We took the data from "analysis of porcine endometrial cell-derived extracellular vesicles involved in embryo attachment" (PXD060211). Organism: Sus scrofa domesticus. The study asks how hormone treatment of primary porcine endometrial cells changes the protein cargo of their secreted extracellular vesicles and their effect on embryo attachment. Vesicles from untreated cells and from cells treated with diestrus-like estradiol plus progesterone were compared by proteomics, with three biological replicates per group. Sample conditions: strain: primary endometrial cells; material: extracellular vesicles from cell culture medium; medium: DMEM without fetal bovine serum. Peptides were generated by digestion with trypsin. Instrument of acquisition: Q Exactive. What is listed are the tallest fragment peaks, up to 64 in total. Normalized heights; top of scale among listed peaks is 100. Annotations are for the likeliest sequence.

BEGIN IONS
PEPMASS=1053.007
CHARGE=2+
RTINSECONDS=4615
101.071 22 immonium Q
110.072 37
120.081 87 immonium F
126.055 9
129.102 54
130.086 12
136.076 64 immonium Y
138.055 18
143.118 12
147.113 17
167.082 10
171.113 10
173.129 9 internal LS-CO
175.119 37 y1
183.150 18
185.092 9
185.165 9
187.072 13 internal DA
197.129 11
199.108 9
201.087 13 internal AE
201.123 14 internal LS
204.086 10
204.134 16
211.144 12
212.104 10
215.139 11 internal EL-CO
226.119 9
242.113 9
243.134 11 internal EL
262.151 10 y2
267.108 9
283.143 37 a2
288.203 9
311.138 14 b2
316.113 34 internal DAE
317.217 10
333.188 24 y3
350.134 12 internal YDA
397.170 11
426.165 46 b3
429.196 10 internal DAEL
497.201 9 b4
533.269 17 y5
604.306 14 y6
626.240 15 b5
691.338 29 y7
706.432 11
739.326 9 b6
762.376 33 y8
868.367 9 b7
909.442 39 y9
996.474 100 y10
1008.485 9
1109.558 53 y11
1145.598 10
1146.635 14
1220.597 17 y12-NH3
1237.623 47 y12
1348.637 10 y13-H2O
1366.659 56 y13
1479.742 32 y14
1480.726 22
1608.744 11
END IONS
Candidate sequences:
  FYDAELEQLSFASAAEASR, probability 0.90
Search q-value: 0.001 | Measured neutral mass: 2103.999 Da